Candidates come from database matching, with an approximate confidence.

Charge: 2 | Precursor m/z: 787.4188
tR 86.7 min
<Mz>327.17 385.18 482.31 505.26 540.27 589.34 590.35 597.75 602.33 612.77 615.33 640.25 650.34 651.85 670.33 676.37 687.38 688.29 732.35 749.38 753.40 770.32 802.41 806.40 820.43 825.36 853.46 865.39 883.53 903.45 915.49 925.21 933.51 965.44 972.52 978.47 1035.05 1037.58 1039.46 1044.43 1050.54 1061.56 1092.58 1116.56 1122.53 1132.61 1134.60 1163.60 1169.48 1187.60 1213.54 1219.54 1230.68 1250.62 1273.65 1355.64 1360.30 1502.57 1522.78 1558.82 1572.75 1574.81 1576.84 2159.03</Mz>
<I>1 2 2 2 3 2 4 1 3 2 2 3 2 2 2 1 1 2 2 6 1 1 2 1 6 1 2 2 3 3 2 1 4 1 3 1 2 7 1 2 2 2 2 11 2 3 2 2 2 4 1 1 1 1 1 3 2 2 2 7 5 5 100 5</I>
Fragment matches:
- y5, 602.33
- y6 +F, 749.38
- y7 +A, 820.43
- y8 +I, 933.51
- y9 +Q, 1061.56
- y10 +A, 1132.61
- y12++ +LQ, 687.38
- b9, 972.52
- y7-H2O, 802.41
- y8-H2O, 915.49
Possible identities:
1. AELQAQIAFLQGER | 90%
Modifications: none | Formula: C69H112N20O22 | Calculated mass: 1572.8260 Da | Mass error: -1.9 ppm | Matched intensity: 13% | Bonds covered: 7 of 13 | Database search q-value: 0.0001 | Protein: Striatin (STRN, O43815) | Protein positions: 75-88 | Protein's organism: Homo sapiens | Measured neutral mass: 1572.823 Da

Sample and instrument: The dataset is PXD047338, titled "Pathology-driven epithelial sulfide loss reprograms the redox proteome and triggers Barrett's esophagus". The sample is from Homo sapiens. The protein sample was treated with trypsin for digestion. Spectra were acquired on timsTOF Pro 2.